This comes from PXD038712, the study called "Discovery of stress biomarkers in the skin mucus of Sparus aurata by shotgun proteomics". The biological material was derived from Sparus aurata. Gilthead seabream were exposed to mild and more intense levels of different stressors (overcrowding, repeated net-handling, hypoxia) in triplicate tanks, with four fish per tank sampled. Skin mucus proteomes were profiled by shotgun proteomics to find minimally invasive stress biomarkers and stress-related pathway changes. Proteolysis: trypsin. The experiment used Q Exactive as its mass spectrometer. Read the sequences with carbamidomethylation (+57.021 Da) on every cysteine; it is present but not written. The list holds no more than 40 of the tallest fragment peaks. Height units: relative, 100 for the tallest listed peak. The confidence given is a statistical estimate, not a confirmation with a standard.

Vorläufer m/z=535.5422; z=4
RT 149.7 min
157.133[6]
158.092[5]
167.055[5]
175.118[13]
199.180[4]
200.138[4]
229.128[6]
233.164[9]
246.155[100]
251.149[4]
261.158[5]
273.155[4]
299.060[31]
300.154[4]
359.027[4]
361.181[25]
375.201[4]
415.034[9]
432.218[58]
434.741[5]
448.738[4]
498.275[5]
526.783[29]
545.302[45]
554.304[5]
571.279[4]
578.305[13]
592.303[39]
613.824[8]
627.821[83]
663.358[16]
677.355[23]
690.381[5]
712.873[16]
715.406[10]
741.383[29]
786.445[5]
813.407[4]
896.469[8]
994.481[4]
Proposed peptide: IFNIDRHVGMAVAGLLADAR
How sure: 0.99
PTMs: none; Explained intensity: 81%; Backbone bonds with an ion: 15 of 19; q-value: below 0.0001; Protein's organism: Sparus aurata
Fragment matches:
157.133[6] <none>
158.092[5] <y1-NH3>
167.055[5] <none>
175.118[13] <y1>
199.180[4] <none>
200.138[4] <none>
229.128[6] <y2-NH3>
233.164[9] <a2>
246.155[100] <y2>
251.149[4] <none>
261.158[5] <b2>
273.155[4] <y5^2>
299.060[31] <none>
300.154[4] <int(LAD)>
359.027[4] <none>
361.181[25] <y3>
375.201[4] <b3>
415.034[9] <none>
432.218[58] <y4>
434.741[5] <none>
448.738[4] <b7^2>
498.275[5] <b8^2>
526.783[29] <b9^2>
545.302[45] <y5>
554.304[5] <none>
571.279[4] <none>
578.305[13] <none>
592.303[39] <b10^2>
613.824[8] <y13-NH3^2>
627.821[83] <b11^2>
663.358[16] <none>
677.355[23] <b12^2>
690.381[5] <none>
712.873[16] <b13^2>
715.406[10] <y7>
741.383[29] <b14^2>
786.445[5] <y8>
813.407[4] <none>
896.469[8] <b7>
994.481[4] <none>